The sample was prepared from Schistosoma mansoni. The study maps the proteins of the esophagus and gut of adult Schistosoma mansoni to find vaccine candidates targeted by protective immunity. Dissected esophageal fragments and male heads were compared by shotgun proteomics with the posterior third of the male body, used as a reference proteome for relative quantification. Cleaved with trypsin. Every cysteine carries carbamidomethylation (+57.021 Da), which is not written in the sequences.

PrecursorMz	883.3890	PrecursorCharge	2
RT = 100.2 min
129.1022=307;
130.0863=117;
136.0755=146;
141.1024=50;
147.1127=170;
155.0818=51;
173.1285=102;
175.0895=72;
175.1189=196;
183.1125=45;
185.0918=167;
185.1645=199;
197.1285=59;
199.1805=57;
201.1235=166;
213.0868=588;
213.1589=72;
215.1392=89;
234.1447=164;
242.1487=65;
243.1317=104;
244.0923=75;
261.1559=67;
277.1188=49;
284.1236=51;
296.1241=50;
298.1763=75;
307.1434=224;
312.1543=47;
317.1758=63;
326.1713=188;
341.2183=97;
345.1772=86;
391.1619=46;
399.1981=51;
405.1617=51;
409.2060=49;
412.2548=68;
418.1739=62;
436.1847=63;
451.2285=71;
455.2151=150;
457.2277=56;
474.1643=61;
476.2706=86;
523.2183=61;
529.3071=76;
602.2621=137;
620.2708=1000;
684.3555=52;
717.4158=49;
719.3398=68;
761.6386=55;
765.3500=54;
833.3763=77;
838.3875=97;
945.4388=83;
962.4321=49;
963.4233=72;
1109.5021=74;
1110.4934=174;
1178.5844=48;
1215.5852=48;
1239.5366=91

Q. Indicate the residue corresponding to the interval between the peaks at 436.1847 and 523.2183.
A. The residue mass of serine (S) is 87.0320, which matches the gap of 87.0336.

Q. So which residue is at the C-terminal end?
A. It is lysine (K).

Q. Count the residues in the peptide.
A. Residue count: 15.

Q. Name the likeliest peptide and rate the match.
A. MAPDIEFENVPSECK, 0.99

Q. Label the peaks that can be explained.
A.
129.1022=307 y1-H2O;
130.0863=117 y1-NH3;
136.0755=146 ?;
141.1024=50 ?;
147.1127=170 y1;
155.0818=51 ?;
173.1285=102 ?;
175.0895=72 a2;
175.1189=196 ?;
183.1125=45 ?;
185.0918=167 ?;
185.1645=199 ?;
197.1285=59 ?;
199.1805=57 ?;
201.1235=166 ?;
213.0868=588 ?;
213.1589=72 ?;
215.1392=89 ?;
234.1447=164 ?;
242.1487=65 ?;
243.1317=104 ?;
244.0923=75 ?;
261.1559=67 ?;
277.1188=49 ?;
284.1236=51 int(APD);
296.1241=50 ?;
298.1763=75 ?;
307.1434=224 y2;
312.1543=47 ?;
317.1758=63 ?;
326.1713=188 int(PDI);
341.2183=97 ?;
345.1772=86 ?;
391.1619=46 int(FEN);
399.1981=51 ?;
405.1617=51 ?;
409.2060=49 ?;
412.2548=68 ?;
418.1739=62 y3-H2O;
436.1847=63 y3;
451.2285=71 ?;
455.2151=150 int(PDIE);
457.2277=56 ?;
474.1643=61 int(PSEC);
476.2706=86 ?;
523.2183=61 y4;
529.3071=76 ?;
602.2621=137 y5-H2O;
620.2708=1000 y5;
684.3555=52 ?;
717.4158=49 ?;
719.3398=68 y6;
761.6386=55 ?;
765.3500=54 ?;
833.3763=77 y7;
838.3875=97 ?;
945.4388=83 ?;
962.4321=49 y8;
963.4233=72 ?;
1109.5021=74 y9;
1110.4934=174 ?;
1178.5844=48 ?;
1215.5852=48 ?;
1239.5366=91 ?
Apparently also in the isolation window: VIQAMEQHLQILESK (2+, m/z 883.98): 213.1589 = b2, 234.1447 = y2, 341.2183 = b3, 412.2548 = b4, 476.2706 = y4, 717.4158 = y6